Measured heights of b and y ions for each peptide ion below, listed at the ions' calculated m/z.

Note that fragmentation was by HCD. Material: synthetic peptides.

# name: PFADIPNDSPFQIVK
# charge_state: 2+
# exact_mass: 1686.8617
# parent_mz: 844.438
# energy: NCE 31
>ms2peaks
peak 1443.748 / 9.8 "y13", peak 1372.711 / 7.7 "y12", peak 1329.611 / 2.8 "b12", peak 1257.684 / 6.5 "y11", peak 1144.600 / 100.0 "y10"
peak 1047.547 / 3.4 "y9", peak 957.431 / 3.2 "b9", peak 818.477 / 11.6 "y7", peak 731.445 / 9.8 "y6", peak 572.803 / 9.6 "y10(2+)"
peak 544.277 / 23.2 "b5", peak 431.193 / 85.1 "b4", peak 316.166 / 17.2 "b3", peak 246.181 / 7.2 "y2", peak 245.128 / 24.4 "b2"
peak 147.113 / 16.6 "y1"

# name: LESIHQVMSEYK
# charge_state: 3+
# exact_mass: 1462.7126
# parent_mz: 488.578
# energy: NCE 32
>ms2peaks
peak 1134.561 / 1.3 "y9", peak 1021.477 / 21.8 "y8", peak 884.418 / 39.0 "y7", peak 756.360 / 32.3 "y6", peak 708.367 / 3.8 "b6"
peak 675.822 / 44.0 "y11(2+)", peak 657.291 / 28.3 "y5", peak 611.300 / 49.0 "y10(2+)", peak 580.309 / 3.7 "b5", peak 567.784 / 7.1 "y9(2+)"
peak 526.251 / 18.2 "y4", peak 511.242 / 100.0 "y8(2+)", peak 439.219 / 6.6 "y3", peak 354.687 / 2.9 "b6(2+)", peak 330.166 / 3.2 "b3"
peak 310.176 / 56.7 "y2", peak 243.134 / 26.2 "b2", peak 147.113 / 25.0 "y1"

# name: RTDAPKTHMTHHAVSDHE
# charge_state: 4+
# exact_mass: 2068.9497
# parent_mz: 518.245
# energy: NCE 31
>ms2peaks
peak 893.426 / 12.7 "b16(2+)", peak 701.302 / 12.9 "y12(2+)", peak 669.368 / 14.2 "b6", peak 657.284 / 24.2 "y6", peak 650.778 / 10.0 "y11(2+)"
peak 638.814 / 100.0 "b11(2+)", peak 595.953 / 63.5 "b16(3+)", peak 586.247 / 39.7 "y5", peak 582.249 / 10.5 "y10(2+)", peak 570.285 / 17.2 "b10(2+)"
peak 566.599 / 10.6 "y15(3+)", peak 519.761 / 9.5 "b9(2+)", peak 495.577 / 23.0 "b13(3+)", peak 471.898 / 26.2 "b12(3+)", peak 454.241 / 15.7 "b8(2+)"
peak 444.220 / 36.4 "b4", peak 434.188 / 9.9 "y11(3+)", peak 397.675 / 49.7 "y7(2+)", peak 373.183 / 37.3 "b3", peak 285.119 / 14.3 "y2"
peak 148.060 / 42.7 "y1"

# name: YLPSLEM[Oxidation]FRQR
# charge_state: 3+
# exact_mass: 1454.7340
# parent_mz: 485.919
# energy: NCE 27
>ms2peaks
peak 753.382 / 0.1 "y5", peak 646.843 / 1.5 "y10(2+)", peak 590.301 / 100.0 "y9(2+)", peak 541.774 / 15.6 "y8(2+)", peak 498.258 / 5.2 "y7(2+)"
peak 461.239 / 0.1 "b4", peak 441.716 / 1.0 "y6(2+)", peak 377.195 / 0.8 "y5(2+)", peak 303.178 / 0.2 "y2", peak 277.155 / 7.2 "b2"
peak 175.119 / 0.8 "y1"

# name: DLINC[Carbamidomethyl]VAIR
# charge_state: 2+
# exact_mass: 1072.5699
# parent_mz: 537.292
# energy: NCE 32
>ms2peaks
peak 845.466 / 36.0 "y7", peak 786.381 / 0.2 "b7", peak 732.382 / 100.0 "y6", peak 715.344 / 7.8 "b6", peak 618.339 / 29.2 "y5"
peak 616.276 / 1.0 "b5", peak 458.309 / 13.5 "y4", peak 456.245 / 1.3 "b4", peak 423.237 / 2.5 "y7(2+)", peak 366.695 / 2.0 "y6(2+)"
peak 359.240 / 15.6 "y3", peak 342.202 / 4.8 "b3", peak 309.673 / 1.3 "y5(2+)", peak 288.203 / 5.0 "y2", peak 229.118 / 37.5 "b2"
peak 175.119 / 9.6 "y1"

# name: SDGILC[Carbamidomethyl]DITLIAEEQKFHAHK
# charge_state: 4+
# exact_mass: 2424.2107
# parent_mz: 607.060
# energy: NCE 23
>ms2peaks
peak 1027.030 / 7.4 "y17(2+)", peak 970.488 / 17.2 "y16(2+)", peak 890.473 / 21.4 "y15(2+)", peak 874.398 / 3.9 "b8", peak 780.067 / 4.0 "y20(3+)"
peak 776.418 / 49.2 "y13(2+)", peak 761.313 / 10.3 "b7", peak 741.725 / 24.4 "y19(3+)", peak 725.894 / 22.0 "y12(2+)", peak 685.023 / 100.0 "y17(3+)"
peak 669.352 / 33.4 "y11(2+)", peak 647.328 / 31.1 "y16(3+)", peak 639.336 / 4.0 "y5", peak 612.810 / 19.1 "y10(2+)", peak 593.984 / 3.4 "y15(3+)"
peak 577.291 / 8.1 "y9(2+)", peak 517.947 / 10.6 "y13(3+)", peak 486.256 / 7.5 "b5", peak 446.570 / 3.1 "y11(3+)", peak 373.172 / 15.3 "b4"
peak 260.088 / 18.6 "b3", peak 203.066 / 21.3 "b2", peak 147.113 / 4.2 "y1"

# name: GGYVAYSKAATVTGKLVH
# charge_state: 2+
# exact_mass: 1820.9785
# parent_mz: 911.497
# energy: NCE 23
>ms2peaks
peak 1666.916 / 16.1 "b17", peak 1567.848 / 7.2 "b16", peak 1454.764 / 7.4 "b15", peak 1445.811 / 7.2 "y14", peak 1374.774 / 9.5 "y13"
peak 1269.647 / 4.0 "b13", peak 1211.711 / 19.2 "y12", peak 1168.600 / 12.9 "b12", peak 1069.531 / 8.4 "b11", peak 996.584 / 29.4 "y10"
peak 968.484 / 16.6 "b10", peak 925.547 / 20.5 "y9", peak 897.446 / 16.3 "b9", peak 854.509 / 16.5 "y8", peak 833.962 / 100.0 "b17(2+)"
peak 826.409 / 6.5 "b8", peak 784.428 / 24.4 "b16(2+)", peak 772.943 / 7.0 "y15(2+)", peak 753.462 / 6.5 "y7", peak 723.409 / 16.2 "y14(2+)"
peak 698.314 / 12.2 "b7", peak 687.891 / 9.9 "y13(2+)", peak 654.393 / 16.6 "y6", peak 611.282 / 17.6 "b6", peak 553.346 / 8.1 "y5"
peak 448.219 / 21.1 "b5", peak 377.182 / 12.6 "b4", peak 368.229 / 13.3 "y3", peak 278.114 / 14.4 "b3", peak 255.145 / 22.0 "y2"
peak 156.077 / 46.4 "y1"

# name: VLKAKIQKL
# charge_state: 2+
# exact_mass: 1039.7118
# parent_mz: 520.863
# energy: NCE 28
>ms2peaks
peak 941.651 / 8.6 "y8", peak 828.567 / 88.2 "y7", peak 781.529 / 20.9 "b7", peak 700.472 / 64.1 "y6", peak 629.434 / 16.8 "y5"
peak 540.387 / 4.2 "b5", peak 501.340 / 8.0 "y4", peak 471.329 / 60.1 "y8(2+)", peak 455.316 / 63.7 "b8(2+)", peak 414.787 / 100.0 "y7(2+)"
peak 412.292 / 9.0 "b4", peak 388.255 / 4.3 "y3", peak 341.255 / 3.5 "b3", peak 260.197 / 21.5 "y2", peak 213.160 / 32.5 "b2"

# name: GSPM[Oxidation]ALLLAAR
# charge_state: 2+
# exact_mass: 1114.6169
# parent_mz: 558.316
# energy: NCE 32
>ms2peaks
peak 971.571 / 1.8 "y9", peak 874.518 / 13.1 "y8", peak 727.482 / 44.9 "y7", peak 686.354 / 0.4 "b7", peak 656.445 / 22.2 "y6"
peak 573.270 / 1.1 "b6", peak 543.361 / 30.6 "y5", peak 529.805 / 1.1 "y10(2+)", peak 486.289 / 100.0 "y9(2+)", peak 460.186 / 1.4 "b5"
peak 437.763 / 1.8 "y8(2+)", peak 430.277 / 17.7 "y4", peak 389.149 / 1.0 "b4", peak 317.193 / 10.1 "y3", peak 246.156 / 3.9 "y2"
peak 242.114 / 0.9 "b3", peak 175.119 / 6.4 "y1", peak 145.061 / 1.6 "b2"

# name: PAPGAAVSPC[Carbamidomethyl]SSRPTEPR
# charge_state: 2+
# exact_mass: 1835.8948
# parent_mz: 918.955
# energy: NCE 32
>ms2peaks
peak 1565.738 / 26.0 "b16", peak 1238.595 / 5.2 "b13", peak 1186.563 / 4.1 "y10", peak 870.428 / 4.3 "y17(2+)", peak 834.910 / 56.2 "y16(2+)"
peak 599.315 / 12.2 "y5", peak 465.246 / 4.9 "b6", peak 394.208 / 3.7 "b5", peak 272.172 / 100.0 "y2", peak 175.119 / 3.1 "y1"
peak 169.097 / 2.6 "b2"

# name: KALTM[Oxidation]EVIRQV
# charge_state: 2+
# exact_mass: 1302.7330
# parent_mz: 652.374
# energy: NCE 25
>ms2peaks
peak 1175.645 / 56.0 "y10", peak 1104.608 / 45.9 "y9", peak 1058.603 / 9.7 "b9", peak 991.524 / 72.2 "y8", peak 902.502 / 33.6 "b8"
peak 890.476 / 39.8 "y7", peak 789.417 / 20.9 "b7", peak 743.441 / 35.1 "y6", peak 690.349 / 13.8 "b6", peak 614.398 / 37.5 "y5"
peak 593.834 / 100.0 "b10(2+)", peak 588.326 / 13.6 "y10(2+)", peak 561.307 / 13.1 "b5", peak 552.808 / 14.5 "y9(2+)", peak 529.805 / 55.3 "b9(2+)"
peak 515.330 / 44.2 "y4", peak 496.266 / 8.8 "y8(2+)", peak 414.271 / 16.3 "b4", peak 402.246 / 76.6 "y3", peak 313.223 / 39.5 "b3"
peak 246.145 / 13.4 "y2", peak 200.139 / 33.1 "b2", peak 118.086 / 4.3 "y1"

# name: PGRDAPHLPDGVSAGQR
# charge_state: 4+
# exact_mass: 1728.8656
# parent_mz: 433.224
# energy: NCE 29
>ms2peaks
peak 844.442 / 34.6 "b8", peak 731.358 / 12.3 "b7", peak 650.326 / 5.6 "b13(2+)", peak 606.810 / 24.2 "b12(2+)", peak 594.299 / 2.1 "b6"
peak 557.275 / 100.0 "b11(2+)", peak 528.765 / 16.4 "b10(2+)", peak 518.268 / 84.3 "y5", peak 500.265 / 7.7 "y10(2+)", peak 497.247 / 4.0 "b5"
peak 471.251 / 2.3 "b9(2+)", peak 431.236 / 45.7 "y4", peak 426.210 / 4.0 "b4", peak 422.725 / 47.5 "b8(2+)", peak 411.883 / 2.1 "y12(3+)"
peak 371.853 / 3.2 "b11(3+)", peak 366.183 / 36.6 "b7(2+)", peak 360.199 / 80.3 "y3", peak 352.846 / 1.8 "b10(3+)", peak 303.178 / 5.6 "y2"
peak 297.653 / 0.7 "b6(2+)", peak 259.638 / 8.2 "y5(2+)", peak 249.127 / 1.3 "b5(2+)", peak 216.122 / 4.5 "y4(2+)", peak 180.603 / 0.9 "y3(2+)"
peak 175.119 / 11.4 "y1", peak 155.081 / 0.9 "b2"

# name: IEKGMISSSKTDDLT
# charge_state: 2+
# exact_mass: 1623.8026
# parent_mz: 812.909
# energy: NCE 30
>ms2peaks
peak 1392.667 / 11.8 "b13", peak 1382.683 / 13.5 "y13", peak 1277.641 / 6.6 "b12", peak 1254.588 / 50.0 "y12", peak 1197.567 / 14.9 "y11"
peak 1162.614 / 4.2 "b11", peak 1066.526 / 37.9 "y10", peak 1061.566 / 10.4 "b10", peak 953.442 / 66.1 "y9", peak 933.471 / 5.7 "b9"
peak 866.410 / 19.0 "y8", peak 846.439 / 6.4 "b8", peak 779.378 / 16.7 "y7", peak 759.407 / 12.6 "b7", peak 756.367 / 25.0 "y14(2+)"
peak 753.379 / 63.9 "b14(2+)", peak 696.837 / 65.3 "b13(2+)", peak 692.346 / 61.3 "y6", peak 691.845 / 100.0 "y13(2+)", peak 672.375 / 47.6 "b6"
peak 639.324 / 20.5 "b12(2+)", peak 581.810 / 4.6 "b11(2+)", peak 564.251 / 4.3 "y5", peak 559.291 / 48.2 "b5", peak 531.287 / 8.2 "b10(2+)"
peak 428.250 / 24.1 "b4", peak 390.193 / 4.7 "y7(2+)", peak 371.229 / 12.5 "b3", peak 243.134 / 32.2 "b2", peak 233.150 / 9.9 "y2"
peak 120.066 / 4.4 "y1"